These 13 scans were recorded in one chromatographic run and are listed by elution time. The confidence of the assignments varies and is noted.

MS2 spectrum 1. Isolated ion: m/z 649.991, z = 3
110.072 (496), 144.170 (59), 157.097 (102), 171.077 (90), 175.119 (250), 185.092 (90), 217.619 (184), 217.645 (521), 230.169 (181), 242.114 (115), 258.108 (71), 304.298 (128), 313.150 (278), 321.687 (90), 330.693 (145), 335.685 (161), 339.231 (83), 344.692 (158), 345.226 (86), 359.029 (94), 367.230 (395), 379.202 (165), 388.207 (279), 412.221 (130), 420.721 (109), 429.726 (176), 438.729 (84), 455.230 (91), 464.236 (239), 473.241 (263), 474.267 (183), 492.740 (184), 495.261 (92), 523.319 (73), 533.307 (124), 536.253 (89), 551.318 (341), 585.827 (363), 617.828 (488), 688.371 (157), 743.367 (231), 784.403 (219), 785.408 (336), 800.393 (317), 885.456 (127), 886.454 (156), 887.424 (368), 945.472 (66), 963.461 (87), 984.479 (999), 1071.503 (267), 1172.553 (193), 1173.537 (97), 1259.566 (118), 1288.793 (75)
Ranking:
  [TMT6plex]-HPSHSTSPSGPGDEVAR via the M+1 peak [secure, 99%]
Mods: a TMT 6/10/11-plex tag on the N-terminus
Share of listed intensity explained: 61%
Matched peaks:
y10	984.48
imm. H	110.07
b1	367.23
y9	887.42
b3	551.32
y8	800.39
b5++	388.21
y11	1071.50
b7-H2O++	473.24
y1	175.12
y7	743.37
y12	1172.55
y10++	492.74
y4	474.27
tag ion	230.17
b6-H2O++	429.73
b5-H2O++	379.20
b4-H2O++	335.69
b4++	344.69
b4	688.37
b3-H2O	533.31
y13	1259.57
PSG internal	242.11
PS-CO internal	157.10
PS internal	185.09
y11++	536.25
y3	345.23
b6++	438.73
a1	339.23
a3	523.32
b7-H2O	945.47

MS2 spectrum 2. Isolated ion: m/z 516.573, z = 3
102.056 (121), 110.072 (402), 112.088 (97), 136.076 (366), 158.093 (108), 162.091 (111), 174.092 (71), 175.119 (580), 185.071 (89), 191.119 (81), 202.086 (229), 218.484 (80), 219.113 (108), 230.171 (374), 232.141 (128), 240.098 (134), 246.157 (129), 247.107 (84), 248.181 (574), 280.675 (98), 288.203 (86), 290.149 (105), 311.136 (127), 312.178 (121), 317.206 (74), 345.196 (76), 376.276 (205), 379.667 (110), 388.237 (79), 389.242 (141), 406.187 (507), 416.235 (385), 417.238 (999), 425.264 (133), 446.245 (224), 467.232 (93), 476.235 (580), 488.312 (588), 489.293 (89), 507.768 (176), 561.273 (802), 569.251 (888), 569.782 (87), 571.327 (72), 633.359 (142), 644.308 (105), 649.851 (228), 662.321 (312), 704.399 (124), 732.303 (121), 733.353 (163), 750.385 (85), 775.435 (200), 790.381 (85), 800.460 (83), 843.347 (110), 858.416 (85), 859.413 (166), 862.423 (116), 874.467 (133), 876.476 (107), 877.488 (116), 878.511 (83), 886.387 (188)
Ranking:
  [TMT6plex]-SEDTAT[Dehydrated]YYC[Carbamidomethyl]AR [probable, 90%]
Mods: a TMT 6/10/11-plex tag on the N-terminus, dehydration on T6 and carbamidomethylation on C9
Share of listed intensity explained: 37%
Matched peaks:
y4	569.25
b3	561.27
y1	175.12
y3	406.19
tag ion	230.17
imm. Y	136.08
b4	662.32
b2	446.25
y7	886.39
b5	733.35
y2	246.16
imm. E	102.06
y1-NH3	158.09
b4-H2O	644.31
imm. R-NH3	112.09
b1	317.21

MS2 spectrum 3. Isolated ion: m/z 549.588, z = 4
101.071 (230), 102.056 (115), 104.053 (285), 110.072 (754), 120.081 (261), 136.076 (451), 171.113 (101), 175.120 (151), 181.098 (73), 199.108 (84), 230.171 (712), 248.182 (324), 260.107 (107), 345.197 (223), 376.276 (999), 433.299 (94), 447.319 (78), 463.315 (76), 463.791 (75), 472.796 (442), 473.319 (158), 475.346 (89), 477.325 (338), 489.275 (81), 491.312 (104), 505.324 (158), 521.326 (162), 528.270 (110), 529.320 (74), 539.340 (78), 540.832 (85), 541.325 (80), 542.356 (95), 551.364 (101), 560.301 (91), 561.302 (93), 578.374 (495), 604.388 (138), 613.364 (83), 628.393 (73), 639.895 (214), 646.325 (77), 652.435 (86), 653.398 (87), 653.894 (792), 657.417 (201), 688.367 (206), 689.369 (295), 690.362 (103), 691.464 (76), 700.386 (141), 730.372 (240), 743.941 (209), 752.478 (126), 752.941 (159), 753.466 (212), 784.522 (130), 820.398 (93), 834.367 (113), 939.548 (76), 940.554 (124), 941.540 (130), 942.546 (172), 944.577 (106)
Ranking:
  [TMT6plex]-VEEK[TMT6plex]PPPAPTITTK[TMT6plex] [secure, 99%]
Mods: a TMT 6/10/11-plex tag on the N-terminus, a TMT 6/10/11-plex tag on K4 and a TMT 6/10/11-plex tag on K14
Share of listed intensity explained: 39%
Matched peaks:
y1	376.28
b8++	653.89
tag ion	230.17
y3	578.37
b4++	472.80
y2	477.33
b10-H2O++	743.94
b5++	521.33
b10++	752.94
imm. E	102.06
b4	944.58
PPPAPT internal	561.30
y4	691.46
b4-H2O++	463.79
y8++	529.32

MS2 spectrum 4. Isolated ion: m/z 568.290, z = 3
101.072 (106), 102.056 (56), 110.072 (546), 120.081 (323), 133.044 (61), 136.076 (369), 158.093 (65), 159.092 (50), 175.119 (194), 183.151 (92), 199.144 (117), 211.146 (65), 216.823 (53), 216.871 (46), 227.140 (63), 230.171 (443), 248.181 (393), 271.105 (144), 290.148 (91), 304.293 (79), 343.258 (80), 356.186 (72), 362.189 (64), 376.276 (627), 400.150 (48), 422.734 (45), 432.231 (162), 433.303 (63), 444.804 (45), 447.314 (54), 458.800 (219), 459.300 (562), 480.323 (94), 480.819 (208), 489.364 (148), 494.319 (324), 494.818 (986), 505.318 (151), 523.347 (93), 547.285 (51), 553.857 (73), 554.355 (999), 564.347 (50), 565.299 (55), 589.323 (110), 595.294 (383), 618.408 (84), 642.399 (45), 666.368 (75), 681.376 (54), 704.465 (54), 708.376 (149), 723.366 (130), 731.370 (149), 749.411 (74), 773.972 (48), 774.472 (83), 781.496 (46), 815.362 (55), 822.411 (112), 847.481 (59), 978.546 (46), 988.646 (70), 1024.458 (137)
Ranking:
  [TMT6plex]-SDYINASPIIEHD [favoured, 70%]
Matched peaks:
imm. H	110.07
tag ion	230.17
b3	595.29
imm. Y	136.08
b2	432.23
b4	708.38
y2	271.11
y6	723.37
b5	822.41
y6++	362.19
imm. E	102.06
y3	400.15

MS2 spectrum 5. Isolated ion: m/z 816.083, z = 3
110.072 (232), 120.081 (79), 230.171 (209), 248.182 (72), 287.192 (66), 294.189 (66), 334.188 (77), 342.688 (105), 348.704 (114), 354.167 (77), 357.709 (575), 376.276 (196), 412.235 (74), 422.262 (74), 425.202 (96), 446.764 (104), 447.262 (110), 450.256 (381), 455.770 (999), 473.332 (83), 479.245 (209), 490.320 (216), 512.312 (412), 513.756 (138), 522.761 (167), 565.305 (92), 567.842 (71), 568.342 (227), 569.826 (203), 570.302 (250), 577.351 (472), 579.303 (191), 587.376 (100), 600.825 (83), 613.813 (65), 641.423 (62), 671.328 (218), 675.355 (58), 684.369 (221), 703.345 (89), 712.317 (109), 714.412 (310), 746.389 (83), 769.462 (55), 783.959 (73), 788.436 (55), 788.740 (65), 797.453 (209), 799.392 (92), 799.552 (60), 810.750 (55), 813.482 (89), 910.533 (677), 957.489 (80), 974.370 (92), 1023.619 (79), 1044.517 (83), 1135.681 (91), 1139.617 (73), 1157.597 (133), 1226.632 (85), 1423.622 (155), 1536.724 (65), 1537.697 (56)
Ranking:
  [TMT6plex]-GYPHLC[Carbamidomethyl]SIC[Trioxidation]DLPVHSNK[TMT6plex] [probable, 90%]
Mods: a TMT 6/10/11-plex tag on the N-terminus, carbamidomethylation on C6, trioxidation on C9 and a TMT 6/10/11-plex tag on K17
Share of listed intensity explained: 75%
Matched peaks:
y6++	455.77
y6	910.53
y4++	357.71
y3	577.35
y7++	512.31
b2	450.26
y4	714.41
b8-H2O++	570.30
imm. H	110.07
b4	684.37
y2	490.32
tag ion	230.17
b5	797.45
b6++	479.25
y8++	569.83
y1	376.28
b8++	579.30
b7++	522.76
b10	1423.62
b7-H2O++	513.76
b8	1157.60
y4-H2O++	348.70
y6-H2O++ 13C	447.26
b10++	712.32
b4++	342.69
y6-H2O++	446.76
y5	813.48
b7	1044.52
b6	957.49
y7	1023.62
PVH internal	334.19
a2	422.26
b1	287.19
a5	769.46

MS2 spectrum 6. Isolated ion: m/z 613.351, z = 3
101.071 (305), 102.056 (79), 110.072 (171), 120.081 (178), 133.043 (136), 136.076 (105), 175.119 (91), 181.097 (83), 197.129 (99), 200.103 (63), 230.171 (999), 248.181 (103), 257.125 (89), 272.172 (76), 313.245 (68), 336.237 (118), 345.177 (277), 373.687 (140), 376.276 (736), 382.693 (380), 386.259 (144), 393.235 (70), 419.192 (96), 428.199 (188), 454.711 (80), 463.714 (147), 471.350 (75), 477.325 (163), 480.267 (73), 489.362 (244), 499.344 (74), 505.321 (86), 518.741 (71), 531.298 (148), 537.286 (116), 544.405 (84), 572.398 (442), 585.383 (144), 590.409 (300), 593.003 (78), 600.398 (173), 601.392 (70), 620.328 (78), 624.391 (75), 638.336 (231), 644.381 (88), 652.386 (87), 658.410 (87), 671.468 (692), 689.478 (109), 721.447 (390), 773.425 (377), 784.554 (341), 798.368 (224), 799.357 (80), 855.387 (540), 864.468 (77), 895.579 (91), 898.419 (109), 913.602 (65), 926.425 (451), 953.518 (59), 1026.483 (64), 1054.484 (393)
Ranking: unassigned

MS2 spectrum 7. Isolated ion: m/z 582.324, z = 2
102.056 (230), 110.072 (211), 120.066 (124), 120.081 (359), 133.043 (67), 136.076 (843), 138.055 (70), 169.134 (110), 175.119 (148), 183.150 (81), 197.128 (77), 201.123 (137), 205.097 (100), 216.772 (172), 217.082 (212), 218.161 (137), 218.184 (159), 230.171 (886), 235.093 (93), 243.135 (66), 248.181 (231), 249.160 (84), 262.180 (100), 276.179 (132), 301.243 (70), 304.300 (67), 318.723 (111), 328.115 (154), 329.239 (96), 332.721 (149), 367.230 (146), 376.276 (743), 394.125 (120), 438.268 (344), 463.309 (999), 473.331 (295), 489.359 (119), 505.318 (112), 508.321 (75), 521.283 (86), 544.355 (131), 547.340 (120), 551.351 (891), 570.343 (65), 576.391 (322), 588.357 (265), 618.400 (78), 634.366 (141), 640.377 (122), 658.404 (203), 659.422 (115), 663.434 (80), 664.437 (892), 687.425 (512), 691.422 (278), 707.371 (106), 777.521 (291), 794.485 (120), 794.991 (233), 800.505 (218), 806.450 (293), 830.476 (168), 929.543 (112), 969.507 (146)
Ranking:
  [TMT6plex]-LTGSVLEDT [favoured, 75%]
Matched peaks:
tag ion	230.17
b5	687.43
a3	473.33
b4	588.36
y1-H2O	102.06
b6	800.51
y2-H2O	217.08
y1	120.07
b7	929.54
y2	235.09
b4-H2O	570.34

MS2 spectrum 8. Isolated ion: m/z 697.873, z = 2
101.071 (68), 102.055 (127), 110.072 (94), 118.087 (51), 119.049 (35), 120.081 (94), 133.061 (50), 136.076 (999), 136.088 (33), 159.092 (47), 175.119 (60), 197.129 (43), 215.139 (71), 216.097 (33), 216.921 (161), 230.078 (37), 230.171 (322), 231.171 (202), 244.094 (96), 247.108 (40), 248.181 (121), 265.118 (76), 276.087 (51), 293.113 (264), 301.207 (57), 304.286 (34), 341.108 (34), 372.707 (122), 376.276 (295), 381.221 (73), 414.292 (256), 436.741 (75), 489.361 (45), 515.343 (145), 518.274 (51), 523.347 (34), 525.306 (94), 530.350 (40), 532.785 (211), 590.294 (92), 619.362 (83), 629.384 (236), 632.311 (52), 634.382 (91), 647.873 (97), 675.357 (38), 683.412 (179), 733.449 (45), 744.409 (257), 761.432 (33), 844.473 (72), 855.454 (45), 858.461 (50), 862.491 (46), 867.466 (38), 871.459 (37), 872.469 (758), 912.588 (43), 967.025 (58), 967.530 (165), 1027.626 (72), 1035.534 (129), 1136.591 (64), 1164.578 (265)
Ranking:
  [TMT6plex]-AITNN[Deamidated]QYEIV [secure, 98%]
Mods: a TMT 6/10/11-plex tag on the N-terminus and deamidation on N5
Share of listed intensity explained: 59%
Matched peaks:
imm. Y	136.08
b6	872.47
tag ion	230.17
b8	1164.58
YE internal	293.11
b5	744.41
b2	414.29
b4	629.38
y2	231.17
b3	515.34
b7	1035.53
imm. E	102.06
N[Deamidated]Q internal	244.09
YE-CO internal	265.12
a6	844.47
IT internal	215.14
imm. Q	101.07
b1	301.21
y1	118.09
IT-H2O internal	197.13
NN[Deamidated] internal	230.08
TN internal	216.10

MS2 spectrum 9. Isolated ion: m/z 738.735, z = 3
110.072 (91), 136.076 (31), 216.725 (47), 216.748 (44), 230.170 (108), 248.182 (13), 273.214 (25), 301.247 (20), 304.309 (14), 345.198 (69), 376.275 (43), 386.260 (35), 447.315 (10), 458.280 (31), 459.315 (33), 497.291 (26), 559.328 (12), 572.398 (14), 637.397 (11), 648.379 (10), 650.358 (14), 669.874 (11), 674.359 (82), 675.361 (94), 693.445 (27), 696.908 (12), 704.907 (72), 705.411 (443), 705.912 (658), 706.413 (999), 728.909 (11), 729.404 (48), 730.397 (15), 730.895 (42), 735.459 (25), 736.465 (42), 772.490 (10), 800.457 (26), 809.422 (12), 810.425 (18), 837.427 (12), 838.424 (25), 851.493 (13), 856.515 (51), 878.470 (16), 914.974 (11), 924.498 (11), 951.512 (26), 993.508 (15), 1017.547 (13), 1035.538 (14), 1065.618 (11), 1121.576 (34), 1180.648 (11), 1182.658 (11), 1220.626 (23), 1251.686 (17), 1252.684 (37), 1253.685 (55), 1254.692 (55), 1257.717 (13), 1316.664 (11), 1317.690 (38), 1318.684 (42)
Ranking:
  [TMT6plex]-GVPPLYHVQDVEAQIYR via the M+1 peak [favoured, 70%]
Matched peaks:
tag ion	230.17
imm. H	110.07
b6	856.52
b10-NH3	1318.68
b10-H2O	1317.69
b2	386.26
y9	1121.58
imm. Y	136.08
b5	693.45
b7++	497.29
y10	1220.63
y7	878.47
y8	993.51
y5	650.36
b13-NH3++	809.42

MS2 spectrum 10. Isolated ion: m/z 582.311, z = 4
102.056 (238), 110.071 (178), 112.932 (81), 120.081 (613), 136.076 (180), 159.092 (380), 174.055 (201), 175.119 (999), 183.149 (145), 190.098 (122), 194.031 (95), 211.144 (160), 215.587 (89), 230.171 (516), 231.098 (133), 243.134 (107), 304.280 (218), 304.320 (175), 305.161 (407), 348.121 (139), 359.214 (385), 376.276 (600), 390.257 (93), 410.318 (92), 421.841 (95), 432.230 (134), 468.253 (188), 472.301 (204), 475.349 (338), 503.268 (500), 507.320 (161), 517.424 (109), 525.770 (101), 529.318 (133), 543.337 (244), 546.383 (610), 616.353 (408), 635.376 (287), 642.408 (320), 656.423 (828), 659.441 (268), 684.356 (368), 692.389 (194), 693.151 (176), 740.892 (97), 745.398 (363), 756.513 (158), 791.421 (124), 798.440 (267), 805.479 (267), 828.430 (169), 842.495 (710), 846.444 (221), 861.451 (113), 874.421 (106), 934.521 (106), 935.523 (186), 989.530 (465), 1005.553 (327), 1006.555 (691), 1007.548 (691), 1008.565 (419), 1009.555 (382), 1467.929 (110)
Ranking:
  [TMT6plex]-SDALETLGFLN[Deamidated]HYQMK[TMT6plex] [secure, 98%]
Mods: a TMT 6/10/11-plex tag on the N-terminus, deamidation on N11 and a TMT 6/10/11-plex tag on K16
Share of listed intensity explained: 32%
Matched peaks:
imm. F	120.08
y1	376.28
tag ion	230.17
b3	503.27
b4	616.35
y9++	684.36
b5	745.40
y3	635.38
y4	798.44
imm. E	102.06
b6	846.44
y5++	468.25
imm. Y	136.08
imm. H	110.07
b6-H2O	828.43
y2	507.32
b2	432.23
y11++	791.42
y6++	525.77
y10++	740.89

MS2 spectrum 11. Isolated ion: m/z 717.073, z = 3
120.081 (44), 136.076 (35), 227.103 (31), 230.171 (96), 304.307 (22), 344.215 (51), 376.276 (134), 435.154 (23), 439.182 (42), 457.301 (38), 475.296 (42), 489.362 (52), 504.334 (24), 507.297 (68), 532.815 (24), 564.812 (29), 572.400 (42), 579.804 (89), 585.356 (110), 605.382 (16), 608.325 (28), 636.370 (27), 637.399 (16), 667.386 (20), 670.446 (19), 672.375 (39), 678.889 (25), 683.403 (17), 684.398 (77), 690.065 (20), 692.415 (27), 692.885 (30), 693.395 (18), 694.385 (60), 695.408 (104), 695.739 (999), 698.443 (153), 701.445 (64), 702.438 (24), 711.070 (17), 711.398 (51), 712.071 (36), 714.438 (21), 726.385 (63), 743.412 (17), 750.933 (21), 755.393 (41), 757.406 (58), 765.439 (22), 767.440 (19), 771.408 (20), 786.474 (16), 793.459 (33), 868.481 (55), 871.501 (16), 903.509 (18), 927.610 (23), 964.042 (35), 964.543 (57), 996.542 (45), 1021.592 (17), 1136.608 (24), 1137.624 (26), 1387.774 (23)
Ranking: unidentified

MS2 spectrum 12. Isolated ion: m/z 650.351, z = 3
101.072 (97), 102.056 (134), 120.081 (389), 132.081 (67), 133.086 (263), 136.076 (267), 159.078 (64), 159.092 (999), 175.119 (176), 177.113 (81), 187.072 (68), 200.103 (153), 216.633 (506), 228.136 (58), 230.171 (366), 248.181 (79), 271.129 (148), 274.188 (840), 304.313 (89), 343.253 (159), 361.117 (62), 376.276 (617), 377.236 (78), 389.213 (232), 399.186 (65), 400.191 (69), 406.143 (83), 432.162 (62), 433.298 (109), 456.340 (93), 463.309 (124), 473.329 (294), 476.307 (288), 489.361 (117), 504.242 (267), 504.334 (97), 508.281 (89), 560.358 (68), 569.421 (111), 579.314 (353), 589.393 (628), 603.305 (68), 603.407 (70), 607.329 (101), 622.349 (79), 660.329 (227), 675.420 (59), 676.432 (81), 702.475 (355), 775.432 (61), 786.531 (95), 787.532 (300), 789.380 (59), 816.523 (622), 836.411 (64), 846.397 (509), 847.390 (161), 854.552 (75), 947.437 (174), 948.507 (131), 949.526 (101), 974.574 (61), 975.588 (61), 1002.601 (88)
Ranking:
  [TMT6plex]-FVLINWTGEGVN[Deamidated]DVR [secure, 99%]
Mods: a TMT 6/10/11-plex tag on the N-terminus and deamidation on N12
Share of listed intensity explained: 53%
Matched peaks:
imm. W	159.09
y2	274.19
b3	589.39
b5	816.52
y8	846.40
imm. F	120.08
tag ion	230.17
b4	702.48
b2	476.31
y4	504.24
y3	389.21
y6	660.33
y1	175.12
y9	947.44
imm. E	102.06
b6	1002.60
b1	377.24
GE internal	187.07
y5	603.31
TG internal	159.08
y7	789.38
IN internal	228.14

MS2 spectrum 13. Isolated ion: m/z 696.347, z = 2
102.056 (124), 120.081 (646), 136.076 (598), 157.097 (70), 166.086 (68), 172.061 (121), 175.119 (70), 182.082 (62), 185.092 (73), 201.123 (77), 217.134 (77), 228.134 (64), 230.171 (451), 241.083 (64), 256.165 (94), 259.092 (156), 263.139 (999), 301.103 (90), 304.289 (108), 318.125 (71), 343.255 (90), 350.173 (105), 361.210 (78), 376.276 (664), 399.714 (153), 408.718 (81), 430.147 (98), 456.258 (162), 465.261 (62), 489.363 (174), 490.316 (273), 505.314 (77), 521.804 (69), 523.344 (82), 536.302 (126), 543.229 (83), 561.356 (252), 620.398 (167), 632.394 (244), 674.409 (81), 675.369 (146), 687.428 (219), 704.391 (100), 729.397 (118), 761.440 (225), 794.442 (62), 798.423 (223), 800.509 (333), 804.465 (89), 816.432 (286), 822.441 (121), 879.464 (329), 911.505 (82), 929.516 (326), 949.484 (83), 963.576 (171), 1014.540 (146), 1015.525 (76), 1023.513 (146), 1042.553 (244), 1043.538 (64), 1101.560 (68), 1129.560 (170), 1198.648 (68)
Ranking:
  [TMT6plex]-MLSGGFGYSPF [secure, 99%]
Mods: a TMT 6/10/11-plex tag on the N-terminus
Share of listed intensity explained: 35%
Matched peaks:
y2	263.14
imm. F	120.08
imm. Y	136.08
tag ion	230.17
b7	879.46
b9	1129.56
b5	675.37
b6	822.44
y3	350.17
b1	361.21
a9	1101.56
y1	166.09
a6	794.44

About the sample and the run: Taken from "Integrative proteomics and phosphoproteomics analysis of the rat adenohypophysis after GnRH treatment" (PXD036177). The analysed material came from Rattus norvegicus. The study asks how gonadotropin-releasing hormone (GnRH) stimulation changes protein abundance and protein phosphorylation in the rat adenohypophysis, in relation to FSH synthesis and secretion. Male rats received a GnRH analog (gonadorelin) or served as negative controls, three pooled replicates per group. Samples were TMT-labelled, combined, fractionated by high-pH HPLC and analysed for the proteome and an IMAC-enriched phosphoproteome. Experimental condition: material: adenohypophysis; multiplexed conditions: negative control and GnRH (gonadorelin) treated. Protease for the digest: trypsin. The fragmentation method was HCD, and the measurements were made on Q Exactive HF.